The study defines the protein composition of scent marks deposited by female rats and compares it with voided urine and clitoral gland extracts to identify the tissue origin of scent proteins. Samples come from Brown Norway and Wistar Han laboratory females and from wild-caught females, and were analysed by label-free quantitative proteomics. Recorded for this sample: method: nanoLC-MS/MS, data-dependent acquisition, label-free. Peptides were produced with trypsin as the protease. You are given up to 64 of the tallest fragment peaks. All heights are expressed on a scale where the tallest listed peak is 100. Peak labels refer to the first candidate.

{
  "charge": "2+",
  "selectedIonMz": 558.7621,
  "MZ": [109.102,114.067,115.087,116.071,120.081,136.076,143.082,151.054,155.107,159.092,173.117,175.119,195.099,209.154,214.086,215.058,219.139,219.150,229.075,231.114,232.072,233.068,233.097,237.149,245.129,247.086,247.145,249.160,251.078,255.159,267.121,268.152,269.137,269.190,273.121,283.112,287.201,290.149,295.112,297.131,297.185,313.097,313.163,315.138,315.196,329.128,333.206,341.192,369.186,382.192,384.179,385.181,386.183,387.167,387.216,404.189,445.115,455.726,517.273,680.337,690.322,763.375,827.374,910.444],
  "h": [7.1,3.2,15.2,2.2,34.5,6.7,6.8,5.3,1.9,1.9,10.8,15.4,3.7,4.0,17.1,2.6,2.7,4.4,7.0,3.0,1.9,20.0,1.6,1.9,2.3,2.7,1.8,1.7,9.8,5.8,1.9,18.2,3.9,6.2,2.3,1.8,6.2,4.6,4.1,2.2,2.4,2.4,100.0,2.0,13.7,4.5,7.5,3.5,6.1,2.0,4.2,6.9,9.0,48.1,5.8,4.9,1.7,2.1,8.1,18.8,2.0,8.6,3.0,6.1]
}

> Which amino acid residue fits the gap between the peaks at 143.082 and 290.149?
Peak-to-peak difference 147.067; matches phenylalanine (F), residue mass 147.068.

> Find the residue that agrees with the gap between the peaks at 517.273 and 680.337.
A gap of 163.064 fits tyrosine (Y), residue mass 163.063.

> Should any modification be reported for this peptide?
Yep: carbamylation on the N-terminus and oxidation on M3.

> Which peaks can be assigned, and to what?
a1 115.087
F immonium 120.081
Y immonium 136.076
b1 143.082
y1 175.119
y2-17 273.121
b2 290.149
y3-17 387.167
y3 404.189
y4 517.273
y5 680.337
y6-64 763.375
b6 827.374
y7-64 910.444

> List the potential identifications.
(carb)-VFM(ox)YLNDR (90%)

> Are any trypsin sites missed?
No.

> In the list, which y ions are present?
y1, y3, y4 and y5.